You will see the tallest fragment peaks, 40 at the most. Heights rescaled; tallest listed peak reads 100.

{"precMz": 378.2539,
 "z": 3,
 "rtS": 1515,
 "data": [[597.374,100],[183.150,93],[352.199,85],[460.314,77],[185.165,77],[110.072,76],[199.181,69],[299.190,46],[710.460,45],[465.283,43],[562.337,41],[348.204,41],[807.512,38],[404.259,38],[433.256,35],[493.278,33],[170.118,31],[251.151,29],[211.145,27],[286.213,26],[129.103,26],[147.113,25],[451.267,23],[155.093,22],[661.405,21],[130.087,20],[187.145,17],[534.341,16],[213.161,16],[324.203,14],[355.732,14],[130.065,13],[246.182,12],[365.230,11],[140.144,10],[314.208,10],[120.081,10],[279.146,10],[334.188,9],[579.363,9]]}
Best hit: VLLPLHK[hydroxyisobutyryl]VK (90%)
Modified residues: hydroxyisobutyrylation on K7
Chemical formula: C55H97N13O12
Theoretical neutral mass: 1131.7380 Da
Precursor error: +1.7 ppm
Share of listed intensity explained: 79%
Backbone bonds with an ion: 7 of 8
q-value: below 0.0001
Neutral mass: 1131.740 Da
Order not shown by the fragments: V1-L2
Peaks accounted for: {"110.07": "Imm-H", "129.10": "y1-H2O", "130.09": "y1-NH3", "147.11": "y1", "183.15": "LP-CO internal", "185.17": "a2", "211.15": "LP internal", "213.16": "b2", "246.18": "y2", "251.15": "LH internal", "286.21": "K[hydroxyisobutyryl]V-CO internal", "299.19": "y4²⁺", "314.21": "K[hydroxyisobutyryl]V internal", "324.20": "HK[hydroxyisobutyryl]-CO internal", "348.20": "PLH internal", "352.20": "HK[hydroxyisobutyryl] internal", "355.73": "y5²⁺", "404.26": "y6²⁺", "451.27": "HK[hydroxyisobutyryl]V internal", "460.31": "y3", "465.28": "LHK[hydroxyisobutyryl] internal", "562.34": "PLHK[hydroxyisobutyryl] internal", "579.36": "y4-H2O", "597.37": "y4", "661.41": "PLHK[hydroxyisobutyryl]V internal", "710.46": "y5", "807.51": "y6"}

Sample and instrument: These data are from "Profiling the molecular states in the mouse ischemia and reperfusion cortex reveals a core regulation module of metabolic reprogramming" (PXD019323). Organism of origin: Mus musculus. The peptides come from proteins digested with trypsin. Acquisition details: instrument Q Exactive Plus, fragmentation HCD.